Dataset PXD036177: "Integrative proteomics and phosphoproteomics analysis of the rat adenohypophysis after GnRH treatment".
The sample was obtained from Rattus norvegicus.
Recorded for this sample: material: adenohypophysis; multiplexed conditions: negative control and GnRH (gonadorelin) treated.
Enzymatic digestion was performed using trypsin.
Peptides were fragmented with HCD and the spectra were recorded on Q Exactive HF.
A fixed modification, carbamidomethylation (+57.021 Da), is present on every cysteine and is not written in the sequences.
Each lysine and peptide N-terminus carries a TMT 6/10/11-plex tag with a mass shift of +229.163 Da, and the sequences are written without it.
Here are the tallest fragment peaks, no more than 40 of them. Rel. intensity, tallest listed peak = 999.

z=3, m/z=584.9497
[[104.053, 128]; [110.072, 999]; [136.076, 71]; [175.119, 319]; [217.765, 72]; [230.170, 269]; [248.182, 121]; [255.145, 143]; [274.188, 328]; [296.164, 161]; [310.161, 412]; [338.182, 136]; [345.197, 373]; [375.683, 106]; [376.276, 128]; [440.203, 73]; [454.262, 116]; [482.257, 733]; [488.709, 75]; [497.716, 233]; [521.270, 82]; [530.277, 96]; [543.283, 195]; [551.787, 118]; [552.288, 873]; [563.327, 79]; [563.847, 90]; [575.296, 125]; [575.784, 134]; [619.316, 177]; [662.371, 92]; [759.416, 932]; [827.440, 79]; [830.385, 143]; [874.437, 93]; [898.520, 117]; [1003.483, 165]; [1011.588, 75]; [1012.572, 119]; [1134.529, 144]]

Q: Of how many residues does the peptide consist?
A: It has 12 residues.

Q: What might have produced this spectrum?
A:
1. DHHMEDPSWITR: secure

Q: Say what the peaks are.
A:
ion	m/z
immonium M	104.053
immonium H	110.072
y1	175.119
intact tag	230.170
b3^2	310.161
b1	345.197
b4^2	375.683
b5^2	440.203
a2	454.262
b2	482.257
b6-18^2	488.709
b6^2	497.716
b3	619.316
y6	759.416
y7	874.437
y8	1003.483
y9	1134.529

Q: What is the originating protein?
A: Zinc finger and BTB domain containing 20 (Zbtb20, D4A1U1), residues 298 to 309.

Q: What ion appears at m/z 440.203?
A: The peak at m/z 440.203 comes from b5^2, that is, the first 5 residues (DHHME), charge 2+.